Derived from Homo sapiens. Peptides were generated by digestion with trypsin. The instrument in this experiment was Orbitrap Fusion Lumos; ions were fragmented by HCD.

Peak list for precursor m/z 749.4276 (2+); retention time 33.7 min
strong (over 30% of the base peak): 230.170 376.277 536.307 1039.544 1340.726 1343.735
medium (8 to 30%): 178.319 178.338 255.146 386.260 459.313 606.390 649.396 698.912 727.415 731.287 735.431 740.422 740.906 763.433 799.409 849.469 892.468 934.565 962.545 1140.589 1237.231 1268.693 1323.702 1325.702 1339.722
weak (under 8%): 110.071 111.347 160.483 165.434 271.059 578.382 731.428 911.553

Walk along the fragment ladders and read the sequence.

Precursor: m/z 749.4276; charge: 2+; neutral mass: 1496.841 Da.

y ladder, starting at 19.018 for water plus a proton, read from the C-terminus:
y1 376.277: +357.259 = K(+229.16)
y2 536.307: +160.030 = C(+57.02)
y3 649.396: +113.089 = L/I
y4 763.433: +114.037 = N
y5 892.468: +129.035 = E
y6 1039.544: +147.076 = F
From the last y ion up to MH+: 458.30 = a gap that fits K(+229.16) + T (order open)

The b ions, taken from the N-terminus, build up from a proton (1.007):
b2 459.313: +458.306 = a gap that fits K(+229.16) + T (order open)
b3 606.390: +147.077 = F
b4 735.431: +129.041 = E
b5 849.469: +114.038 = N
b6 962.545: +113.076 = L/I
The gap from the last b ion to the whole peptide (MH+, less water) is 517.29, which corresponds to a gap that fits C(+57.02) + K(+229.16) (order open)

Reading, N- to C-terminus: [458.306 Da]FENLC(cam)K(tmt) (unresolved stretches are given as masses). Each L may be isoleucine.

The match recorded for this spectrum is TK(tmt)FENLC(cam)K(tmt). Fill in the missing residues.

458.306 = TK(tmt) (calculated 458.306)
Peptide mass: 1496.843 Da (calculated).

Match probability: 99%
Ions assigned: cleaved tag at 230.170, y1 at 376.277, b2 at 459.313, y2 at 536.307, a3 at 578.382, b3 at 606.390, y3 at 649.396, y7++ at 698.912, b4 at 735.431, prec-H2O++ at 740.422, prec-NH3++ at 740.906, y4 at 763.433, b5 at 849.469, y5 at 892.468, b6 at 962.545, y6 at 1039.544